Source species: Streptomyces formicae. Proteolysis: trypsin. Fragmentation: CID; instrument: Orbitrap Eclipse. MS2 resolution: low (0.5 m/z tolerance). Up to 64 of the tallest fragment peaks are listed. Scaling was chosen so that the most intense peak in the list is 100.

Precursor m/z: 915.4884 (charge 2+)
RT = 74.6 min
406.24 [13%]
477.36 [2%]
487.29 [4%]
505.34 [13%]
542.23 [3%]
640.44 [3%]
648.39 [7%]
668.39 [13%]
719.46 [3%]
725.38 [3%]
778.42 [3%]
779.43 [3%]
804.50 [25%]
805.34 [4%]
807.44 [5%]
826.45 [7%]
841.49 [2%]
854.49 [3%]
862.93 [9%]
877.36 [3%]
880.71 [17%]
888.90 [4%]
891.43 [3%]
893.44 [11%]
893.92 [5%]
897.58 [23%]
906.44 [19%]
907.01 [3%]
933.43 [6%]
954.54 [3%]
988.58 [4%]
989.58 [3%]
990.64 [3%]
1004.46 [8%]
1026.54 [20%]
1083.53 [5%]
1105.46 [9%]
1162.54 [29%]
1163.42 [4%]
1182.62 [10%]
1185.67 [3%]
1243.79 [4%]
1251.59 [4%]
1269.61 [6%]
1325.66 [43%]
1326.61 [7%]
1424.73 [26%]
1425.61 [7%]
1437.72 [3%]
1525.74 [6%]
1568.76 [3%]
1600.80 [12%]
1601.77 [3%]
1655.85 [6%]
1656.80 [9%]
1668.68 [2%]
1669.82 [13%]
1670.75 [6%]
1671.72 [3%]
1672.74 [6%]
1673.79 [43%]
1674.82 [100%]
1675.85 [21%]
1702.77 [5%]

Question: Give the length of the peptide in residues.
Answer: Its length is 14 residues.

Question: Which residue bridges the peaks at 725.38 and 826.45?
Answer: A gap of 101.07 fits threonine (T), residue mass 101.05.

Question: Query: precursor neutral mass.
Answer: 1828.962 Da, from (m/z − 1.00728) × 2.

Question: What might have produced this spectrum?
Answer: (+304.21)-TVYGTAEGVSWISR (very strong)

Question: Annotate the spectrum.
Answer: y5+ at 648.39; y7+ at 804.50; y8+ at 933.43; y9+ at 1004.46; y10+ at 1105.46; y11+ at 1162.54; y12+ at 1325.66; y13+ at 1424.73; b1+ at 406.24; b2+ at 505.34; b3+ at 668.39; b4+ at 725.38; b5+ at 826.45; b6+ at 897.58; b7+ at 1026.54; b8+ at 1083.53; b9+ at 1182.62; b10+ at 1269.61; b12+ at 1568.76; b13+ at 1655.85; b2-H2O+ at 487.29; b10-H2O+ at 1251.59; b11-H2O+ at 1437.72; a2+ at 477.36; a3+ at 640.44; prec-H2O++ at 906.44; y7+ iso1 at 805.34; y11+ iso1 at 1163.42; y12+ iso1 at 1326.61; y13+ iso1 at 1425.61

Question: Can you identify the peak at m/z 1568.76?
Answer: For m/z 1568.76, the assignment is b12+: the first 12 residues (TVYGTAEGVSWI), charge 1+.

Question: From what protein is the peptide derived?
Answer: Uncharacterized protein (KY5_6409c, A0A291QIS1), residues 274 to 287.

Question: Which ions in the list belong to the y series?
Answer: y5, y7, y8, y9, y10, y11, y12 and y13.